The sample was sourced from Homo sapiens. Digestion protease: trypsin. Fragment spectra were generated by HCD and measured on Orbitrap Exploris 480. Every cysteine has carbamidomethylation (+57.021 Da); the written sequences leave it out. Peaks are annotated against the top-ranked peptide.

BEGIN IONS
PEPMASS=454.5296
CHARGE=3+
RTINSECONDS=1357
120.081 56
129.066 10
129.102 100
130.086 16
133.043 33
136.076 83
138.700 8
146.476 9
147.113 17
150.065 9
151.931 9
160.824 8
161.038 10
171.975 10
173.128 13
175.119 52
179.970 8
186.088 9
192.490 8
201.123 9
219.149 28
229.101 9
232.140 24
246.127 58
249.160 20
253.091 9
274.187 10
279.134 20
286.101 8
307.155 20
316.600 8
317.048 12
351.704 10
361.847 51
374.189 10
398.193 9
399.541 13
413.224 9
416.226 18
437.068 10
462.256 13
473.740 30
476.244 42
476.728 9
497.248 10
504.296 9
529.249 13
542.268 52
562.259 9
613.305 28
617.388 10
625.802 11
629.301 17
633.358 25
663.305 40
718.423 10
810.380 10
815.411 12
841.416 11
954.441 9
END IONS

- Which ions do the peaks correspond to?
  175.119: y1 +R; 274.187: y2 +V; 476.244: y4 +DS; 613.305: y5 +H; 307.155: y5^2; 841.416: y7 +DL; 529.249: y9^2 +SE; 476.728: y8-H2O^2; 133.043: a1

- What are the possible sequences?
  CGSSEDLHDSVR
Chance of being right: 0.99
Competing matches: none in contention

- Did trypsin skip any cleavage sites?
  No missed cleavages.

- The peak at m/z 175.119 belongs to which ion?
  m/z 175.119 is identified as y1, representing the last residue (R), charge 1+.

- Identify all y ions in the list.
  y1, y2, y4, y5, y7 and y9.